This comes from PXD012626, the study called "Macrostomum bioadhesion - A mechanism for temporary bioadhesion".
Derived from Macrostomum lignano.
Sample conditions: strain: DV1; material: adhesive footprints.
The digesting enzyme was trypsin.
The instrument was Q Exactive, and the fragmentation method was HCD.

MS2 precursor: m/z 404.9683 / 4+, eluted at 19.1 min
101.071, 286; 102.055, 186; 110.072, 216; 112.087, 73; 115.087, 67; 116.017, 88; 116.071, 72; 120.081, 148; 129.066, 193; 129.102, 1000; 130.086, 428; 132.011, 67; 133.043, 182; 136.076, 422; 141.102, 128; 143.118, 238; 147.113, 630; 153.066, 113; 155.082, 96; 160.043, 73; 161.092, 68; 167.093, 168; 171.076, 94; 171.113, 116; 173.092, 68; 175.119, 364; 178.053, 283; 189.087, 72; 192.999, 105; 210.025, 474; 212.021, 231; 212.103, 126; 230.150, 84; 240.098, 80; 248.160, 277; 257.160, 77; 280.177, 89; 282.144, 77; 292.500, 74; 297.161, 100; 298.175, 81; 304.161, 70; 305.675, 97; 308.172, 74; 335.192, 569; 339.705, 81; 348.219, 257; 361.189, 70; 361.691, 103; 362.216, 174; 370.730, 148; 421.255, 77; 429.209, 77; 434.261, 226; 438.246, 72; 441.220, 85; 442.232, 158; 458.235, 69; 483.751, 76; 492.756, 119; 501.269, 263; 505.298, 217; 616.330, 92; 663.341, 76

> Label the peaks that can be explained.
y1 +K = 147.113 | y2 +T = 248.160 | y3 +S = 335.192 | y4 +V = 434.261 | y5 +A = 505.298 | b5²⁺ = 305.675 | b6²⁺ +I = 362.216 | b7²⁺ +C(cam) = 442.232 | b8²⁺ +T = 492.756 | y1-H2O = 129.102 | y1-NH3 = 130.086 | y2-H2O = 230.150 | y2-NH3²⁺ = 116.071 | y6-NH3 = 616.330 | b5-NH3²⁺ = 297.161 | b8-H2O²⁺ = 483.751 | imm. Q = 101.071 | imm. R-NH3 = 112.087 | imm. C(cam) = 133.043

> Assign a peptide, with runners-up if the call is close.
KNRPNIC(cam)TQAVSTK (99%)

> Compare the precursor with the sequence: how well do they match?
The error is -1.4 ppm relative to the theoretical m/z of 404.9689.

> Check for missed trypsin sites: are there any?
1 in total, after K1.